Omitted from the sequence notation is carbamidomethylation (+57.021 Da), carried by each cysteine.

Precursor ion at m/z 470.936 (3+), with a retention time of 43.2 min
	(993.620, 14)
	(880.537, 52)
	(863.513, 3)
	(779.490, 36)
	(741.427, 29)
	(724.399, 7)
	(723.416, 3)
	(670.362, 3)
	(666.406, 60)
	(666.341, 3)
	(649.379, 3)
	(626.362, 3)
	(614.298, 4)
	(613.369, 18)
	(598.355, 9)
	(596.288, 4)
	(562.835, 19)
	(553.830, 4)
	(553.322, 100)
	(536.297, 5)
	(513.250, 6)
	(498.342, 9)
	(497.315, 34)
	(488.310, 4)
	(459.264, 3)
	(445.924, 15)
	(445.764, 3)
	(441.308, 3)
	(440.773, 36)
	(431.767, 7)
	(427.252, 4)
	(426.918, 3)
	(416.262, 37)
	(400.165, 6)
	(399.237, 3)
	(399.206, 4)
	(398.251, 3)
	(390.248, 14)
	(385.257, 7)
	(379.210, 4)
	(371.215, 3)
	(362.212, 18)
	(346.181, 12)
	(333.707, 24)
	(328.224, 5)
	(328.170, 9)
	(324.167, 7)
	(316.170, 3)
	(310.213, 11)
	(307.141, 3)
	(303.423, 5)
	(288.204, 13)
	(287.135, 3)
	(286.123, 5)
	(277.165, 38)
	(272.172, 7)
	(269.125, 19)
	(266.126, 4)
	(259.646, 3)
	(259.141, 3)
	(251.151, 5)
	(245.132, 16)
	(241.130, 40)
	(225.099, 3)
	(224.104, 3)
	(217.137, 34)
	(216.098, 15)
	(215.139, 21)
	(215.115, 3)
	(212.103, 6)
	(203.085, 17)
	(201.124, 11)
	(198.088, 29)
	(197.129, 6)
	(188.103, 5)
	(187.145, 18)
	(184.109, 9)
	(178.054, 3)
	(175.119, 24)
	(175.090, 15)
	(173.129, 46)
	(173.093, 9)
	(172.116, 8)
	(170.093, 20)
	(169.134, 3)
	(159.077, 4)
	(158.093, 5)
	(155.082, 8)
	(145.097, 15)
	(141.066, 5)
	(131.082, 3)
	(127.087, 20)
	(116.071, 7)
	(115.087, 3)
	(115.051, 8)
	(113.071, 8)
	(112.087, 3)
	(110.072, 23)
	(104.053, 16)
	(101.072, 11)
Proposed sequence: GGTAMLTLLHQLR
Confidence: very high, 99%
Modified residues: none
Elemental formula: C61H107N19O17S
Peaks accounted for:
immonium Q: 101.072
immonium M: 104.053
immonium H: 110.072
immonium R-NH3: 112.087
b2: 115.051
internal GT-CO: 131.082
internal GT-H2O: 141.066
internal TA-CO: 145.097
internal TA-H2O: 155.082
y1-NH3: 158.093
internal GT: 159.077
internal TA: 173.093
internal AM-CO: 175.090
y1: 175.119
internal LT-CO: 187.145
a3: 188.103
internal LT-H2O: 197.129
b3-H2O: 198.088
internal AM: 203.085
internal LT: 215.139
b3: 216.098
internal ML-CO: 217.137
internal ML: 245.132
internal LH: 251.151
a4: 259.141
internal HQ: 266.126
b4-H2O: 269.125
y4 2+: 277.165
b4: 287.135
y2: 288.204
internal LTL-H2O: 310.213
internal AML: 316.170
internal MLT-H2O: 328.170
internal LTL: 328.224
y5 2+: 333.707
internal MLT: 346.181
internal LHQ: 379.210
y6 2+: 390.248
y3-H2O: 398.251
y3-NH3: 399.237
b5-H2O: 400.165
y3: 416.262
y7-H2O 2+: 431.767
y7 2+: 440.773
internal LTLL: 441.308
internal MLTL: 459.264
y8-H2O 2+: 488.310
y8 2+: 497.315
b6-H2O: 513.250
y4-NH3: 536.297
y4: 553.322
y9-H2O 2+: 553.830
y9 2+: 562.835
y10 2+: 598.355
b7-H2O: 614.298
y5-NH3: 649.379
y5: 666.406
y6: 779.490
y7-NH3: 863.513
y7: 880.537
y8: 993.620

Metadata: The origin of the sample is Candidatus Nitrospira inopinata. The proteins had been digested by trypsin. Instrument used: Q Exactive HF. Fragmentation used: HCD.